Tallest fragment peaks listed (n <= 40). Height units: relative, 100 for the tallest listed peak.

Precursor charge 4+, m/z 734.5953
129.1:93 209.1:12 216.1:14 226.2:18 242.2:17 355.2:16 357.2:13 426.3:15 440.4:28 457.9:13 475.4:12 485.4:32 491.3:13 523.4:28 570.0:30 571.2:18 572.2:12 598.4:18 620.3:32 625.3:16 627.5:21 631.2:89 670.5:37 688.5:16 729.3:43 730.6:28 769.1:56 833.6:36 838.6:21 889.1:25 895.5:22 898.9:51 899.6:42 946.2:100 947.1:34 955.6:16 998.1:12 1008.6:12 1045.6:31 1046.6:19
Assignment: LKDTLKSQMPQEAPDDSGDMKEAMNR, 99%
Chemical formula: C119H199N35O45S3
Cleavages seen: 10 of 25
Labelled peaks: [(242.2, "b2"), (357.2, "b3"), (440.4, "y7++ or b4-H2O"), (457.9, "b8++"), (491.3, "y4"), (523.4, "b9++ or b14+++"), (570.0, "y10++"), (620.3, "y5"), (627.5, "y11++"), (631.2, "y17+++"), (769.1, "y14++"), (833.6, "y15++"), (898.9, "y24+++"), (899.6, "b16++"), (946.2, "y17++"), (1045.6, "b9"), (1046.6, "b9 isotope")]

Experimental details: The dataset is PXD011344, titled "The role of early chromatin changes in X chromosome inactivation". Sample source (organism): Mus musculus. Sample conditions: strain: TX1072 female embryonic stem cell line or derived clone; material: embryonic stem cell nuclear extract; extract: anti-FLAG immunoprecipitation, on-bead digest. The enzyme used for digestion was trypsin. Fragmentation was carried out by HCD, with Orbitrap Fusion as the instrument. Fragments were measured at unit resolution, so match them within 0.5 m/z.